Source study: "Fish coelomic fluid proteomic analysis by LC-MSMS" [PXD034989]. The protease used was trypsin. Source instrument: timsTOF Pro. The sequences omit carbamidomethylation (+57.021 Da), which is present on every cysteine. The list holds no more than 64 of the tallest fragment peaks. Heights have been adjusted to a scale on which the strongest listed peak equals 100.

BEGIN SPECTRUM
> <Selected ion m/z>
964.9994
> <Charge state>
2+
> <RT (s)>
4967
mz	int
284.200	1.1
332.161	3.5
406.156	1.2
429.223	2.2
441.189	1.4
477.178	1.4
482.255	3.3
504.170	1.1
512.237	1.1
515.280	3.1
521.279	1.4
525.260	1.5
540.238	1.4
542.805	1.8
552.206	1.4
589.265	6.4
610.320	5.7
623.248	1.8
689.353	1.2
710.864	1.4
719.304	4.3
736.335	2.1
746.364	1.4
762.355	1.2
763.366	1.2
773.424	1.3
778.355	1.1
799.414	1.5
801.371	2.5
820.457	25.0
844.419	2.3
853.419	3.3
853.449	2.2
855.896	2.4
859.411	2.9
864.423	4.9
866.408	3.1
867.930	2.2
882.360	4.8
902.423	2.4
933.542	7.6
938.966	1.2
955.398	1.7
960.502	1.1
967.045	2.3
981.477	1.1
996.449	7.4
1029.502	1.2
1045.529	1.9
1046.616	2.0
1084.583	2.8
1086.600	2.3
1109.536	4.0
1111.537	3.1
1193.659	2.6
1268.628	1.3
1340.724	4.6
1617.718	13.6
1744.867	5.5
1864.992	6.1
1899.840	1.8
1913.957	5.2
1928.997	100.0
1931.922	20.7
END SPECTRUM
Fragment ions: 482.255 (y4), 610.320 (y6), 820.457 (y8), 933.542 (y9), 1046.616 (y10), 1193.659 (y11), 1340.724 (y12), 799.414 (y14++), 1744.867 (y15), 332.161 (b3), 589.265 (b5), 736.335 (b6), 996.449 (b8), 1109.536 (b9), 864.423 (y15-NH3++), 719.304 (b6-NH3), 521.279 (internal-FM[Oxidation]IL)
Match: LAM[Oxidation]QEFM[Oxidation]ILPIGASTFK
How sure: 99%
Modified residues: oxidation on M3 and oxidation on M7 | Calculated mass: 1927.9787 Da | Precursor mass error: +2.9 ppm | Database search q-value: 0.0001 | Measured neutral mass: 1927.984 Da | Order not fixed by the main ion series: L1-A2, Q4-E5, P10-I11, G12-A13, S14-K17